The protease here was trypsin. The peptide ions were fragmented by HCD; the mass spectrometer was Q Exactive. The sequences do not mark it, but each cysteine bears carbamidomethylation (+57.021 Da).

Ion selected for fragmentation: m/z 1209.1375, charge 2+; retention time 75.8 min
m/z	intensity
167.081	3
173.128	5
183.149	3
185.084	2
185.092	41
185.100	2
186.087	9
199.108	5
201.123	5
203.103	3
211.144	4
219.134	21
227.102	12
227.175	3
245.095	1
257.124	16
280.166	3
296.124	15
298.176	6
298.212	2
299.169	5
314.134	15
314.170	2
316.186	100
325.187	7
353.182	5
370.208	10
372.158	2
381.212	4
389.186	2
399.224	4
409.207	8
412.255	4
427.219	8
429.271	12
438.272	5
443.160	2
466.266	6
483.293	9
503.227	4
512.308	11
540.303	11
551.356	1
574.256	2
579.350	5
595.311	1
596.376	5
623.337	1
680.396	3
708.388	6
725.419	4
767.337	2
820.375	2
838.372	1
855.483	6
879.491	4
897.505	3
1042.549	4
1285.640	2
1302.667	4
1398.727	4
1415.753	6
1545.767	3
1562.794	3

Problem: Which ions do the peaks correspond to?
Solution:
219.134  y2 +SI
316.186  y3 +P
429.271  y4 +L
855.483  y8
186.087  b2 +AN
257.124  b3 +A
370.208  b4 +L
483.293  b5 +L
596.376  b6 +L
725.419  b7 +E
897.505  b9 +AT
1302.667  b12 +YNQ
1415.753  b13 +L
1562.794  b14 +M(+15.99)
201.123  y2-H2O
298.176  y3-H2O
353.182  b4-NH3
466.266  b5-NH3
579.350  b6-NH3
708.388  b7-NH3
879.491  b9-H2O
1042.549  b10-H2O
1285.640  b12-NH3
1398.727  b13-NH3
1545.767  b14-NH3
167.081  internal PS-H2O
183.149  internal LP-CO
185.092  internal PS
199.108  internal PE-CO
211.144  internal LP
227.102  internal PE
227.175  internal LL
245.095  internal M(+15.99)P
296.124  internal PES-H2O
298.212  internal ALL
299.169  internal NAL
314.134  internal PES
314.170  internal LEA
389.186  internal QLM(+15.99)
412.255  internal NALL
427.219  internal PESL
503.227  internal NQLM(+15.99)
540.303  internal PESLL

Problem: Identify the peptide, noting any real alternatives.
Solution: ANALLLEATYNQLM(+15.99)PESLLPSI
Certainty: 98%

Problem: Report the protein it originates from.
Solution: Histidine ammonia-lyase (hutH, B6ERX8), residues 489 to 510.

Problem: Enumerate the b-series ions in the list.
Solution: b2, b3, b4, b5, b6, b7, b9, b12, b13 and b14.

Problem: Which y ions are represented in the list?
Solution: y2, y3, y4 and y8.

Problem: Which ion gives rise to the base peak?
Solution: That peak, m/z 316.186, is y3: the last 3 residues (PSI), charge 1+.